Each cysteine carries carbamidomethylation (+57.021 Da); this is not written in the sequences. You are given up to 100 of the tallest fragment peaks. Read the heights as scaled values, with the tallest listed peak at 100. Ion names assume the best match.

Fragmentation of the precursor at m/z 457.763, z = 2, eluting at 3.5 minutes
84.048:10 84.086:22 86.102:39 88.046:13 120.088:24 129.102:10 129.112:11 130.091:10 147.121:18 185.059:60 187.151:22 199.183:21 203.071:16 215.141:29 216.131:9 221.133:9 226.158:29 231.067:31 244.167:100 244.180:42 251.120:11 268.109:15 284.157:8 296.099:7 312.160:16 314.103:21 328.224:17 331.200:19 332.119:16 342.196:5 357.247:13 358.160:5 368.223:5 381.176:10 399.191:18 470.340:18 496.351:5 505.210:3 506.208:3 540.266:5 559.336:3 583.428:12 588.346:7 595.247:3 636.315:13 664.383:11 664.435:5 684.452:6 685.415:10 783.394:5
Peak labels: 129.102 (y1-H2O), 130.091 (y1-NH3), 203.071 (a2), 226.158 (y2-H2O), 231.067 (b2), 244.167 (y2), 314.103 (b3-H2O), 328.224 (internal TIL), 332.119 (b3), 357.247 (y3), 470.340 (y4), 540.266 (b5-H2O), 583.428 (y5), 684.452 (y6)
ID: DDTILIPK
Probability: 99%
Share of listed intensity explained: 37%; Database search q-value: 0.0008; Measured neutral mass: 913.511 Da; Residues the ladder does not order: P7-K8

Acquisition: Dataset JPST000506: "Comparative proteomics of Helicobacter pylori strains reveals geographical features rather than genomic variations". Conditions of this sample: organism: Helicobacter pylori. Enzymatic digestion was performed using trypsin.